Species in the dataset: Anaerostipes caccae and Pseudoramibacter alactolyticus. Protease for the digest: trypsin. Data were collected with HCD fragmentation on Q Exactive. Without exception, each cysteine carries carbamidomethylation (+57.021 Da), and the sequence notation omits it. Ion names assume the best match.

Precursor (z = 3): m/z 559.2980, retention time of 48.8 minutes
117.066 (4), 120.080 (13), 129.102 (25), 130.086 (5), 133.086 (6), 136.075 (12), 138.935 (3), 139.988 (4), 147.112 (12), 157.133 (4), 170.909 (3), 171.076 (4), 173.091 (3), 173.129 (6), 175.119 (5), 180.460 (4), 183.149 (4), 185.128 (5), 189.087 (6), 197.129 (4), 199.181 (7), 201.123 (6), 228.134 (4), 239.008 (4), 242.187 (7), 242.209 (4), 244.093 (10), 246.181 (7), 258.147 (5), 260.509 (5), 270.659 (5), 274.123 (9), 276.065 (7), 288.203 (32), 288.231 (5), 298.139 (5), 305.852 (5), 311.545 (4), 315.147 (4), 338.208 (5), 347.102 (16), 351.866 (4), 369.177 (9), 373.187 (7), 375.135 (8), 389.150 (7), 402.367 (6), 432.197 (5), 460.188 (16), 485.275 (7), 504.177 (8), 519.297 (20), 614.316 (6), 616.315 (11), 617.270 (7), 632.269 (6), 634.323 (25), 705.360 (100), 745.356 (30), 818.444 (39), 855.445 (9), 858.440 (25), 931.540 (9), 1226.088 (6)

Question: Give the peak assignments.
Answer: 147.112 y(1); 246.181 y(2); 519.297 y(4); 634.323 y(5); 705.360 y(6); 818.444 y(7); 242.187 b(2); 485.275 b(4); 616.315 b(5); 745.356 b(6); 858.440 b(7); 129.102 y(1)-H2O; 130.086 y(1)-NH3; 157.133 internal-LA-CO; 185.128 internal-LA; 244.093 internal-NE; 274.123 internal-CL; 276.065 internal-DC; 347.102 internal-ADC; 375.135 internal-NEM; 389.150 internal-DCL; 460.188 internal-LADC; 504.177 internal-NEME

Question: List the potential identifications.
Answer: LKNEMELLADCLVK
Assignment confidence: 99%
Could also be: none found

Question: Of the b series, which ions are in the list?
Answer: b2, b4, b5, b6 and b7.

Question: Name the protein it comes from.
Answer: Galactose-1-phosphate uridylyltransferase (galT, B0MBH9, Anaerostipes caccae), residues 413 to 426.